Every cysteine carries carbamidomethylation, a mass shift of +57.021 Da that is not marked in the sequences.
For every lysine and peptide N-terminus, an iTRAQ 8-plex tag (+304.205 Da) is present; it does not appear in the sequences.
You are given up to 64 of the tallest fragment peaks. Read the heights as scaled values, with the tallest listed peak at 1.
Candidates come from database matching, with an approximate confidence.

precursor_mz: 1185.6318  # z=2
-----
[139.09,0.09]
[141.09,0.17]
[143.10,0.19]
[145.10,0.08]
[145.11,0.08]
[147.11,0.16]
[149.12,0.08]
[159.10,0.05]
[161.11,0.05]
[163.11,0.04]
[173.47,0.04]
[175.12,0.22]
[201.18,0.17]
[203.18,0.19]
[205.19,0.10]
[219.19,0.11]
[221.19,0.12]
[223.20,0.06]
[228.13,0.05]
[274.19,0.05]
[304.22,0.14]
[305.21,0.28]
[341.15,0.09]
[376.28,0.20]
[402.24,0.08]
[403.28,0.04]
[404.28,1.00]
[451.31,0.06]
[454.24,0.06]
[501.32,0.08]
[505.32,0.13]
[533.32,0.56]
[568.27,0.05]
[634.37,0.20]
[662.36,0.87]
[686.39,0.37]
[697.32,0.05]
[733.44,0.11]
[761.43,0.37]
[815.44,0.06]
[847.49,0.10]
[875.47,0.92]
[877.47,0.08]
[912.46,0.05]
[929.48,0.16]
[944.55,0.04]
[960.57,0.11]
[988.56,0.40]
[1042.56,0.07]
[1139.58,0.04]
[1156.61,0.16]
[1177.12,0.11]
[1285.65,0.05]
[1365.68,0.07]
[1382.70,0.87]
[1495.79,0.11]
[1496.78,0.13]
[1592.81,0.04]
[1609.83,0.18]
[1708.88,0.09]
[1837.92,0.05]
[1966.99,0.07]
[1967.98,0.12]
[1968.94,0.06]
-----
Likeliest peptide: VEEVNLPENINEGQVQVR, probability 0.99
Chemical formula: C94[13C]7H168N29[15N]O35
Fragment matches:
  175.12 y1
  274.19 y2
  402.24 y3
  501.32 y4
  686.39 y6
  815.44 y7
  929.48 y8
  1042.56 y9
  1156.61 y10
  1285.65 y11
  1382.70 y12
  1495.79 y13
  1609.83 y14
  1708.88 y15
  1837.92 y16
  1966.99 y17
  404.28 b1
  533.32 b2
  662.36 b3
  761.43 b4
  875.47 b5
  988.56 b6
  912.46 y8-NH3
  1139.58 y10-NH3
  1365.68 y12-NH3
  1592.81 y14-NH3
  376.28 a1
  505.32 a2
  634.37 a3
  733.44 a4
  847.49 a5
  960.57 a6
  1177.12 p-NH3²⁺
  228.13 NL internal
  341.15 PEN internal
  568.27 PENIN internal
  697.32 PENINE internal
  1496.78 y13 13C
  1967.98 y17 13C

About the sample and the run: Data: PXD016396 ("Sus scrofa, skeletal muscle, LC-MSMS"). The analysed material came from Sus scrofa domesticus. Protein digestion was performed with trypsin. Spectra were recorded on Orbitrap Fusion using HCD fragmentation.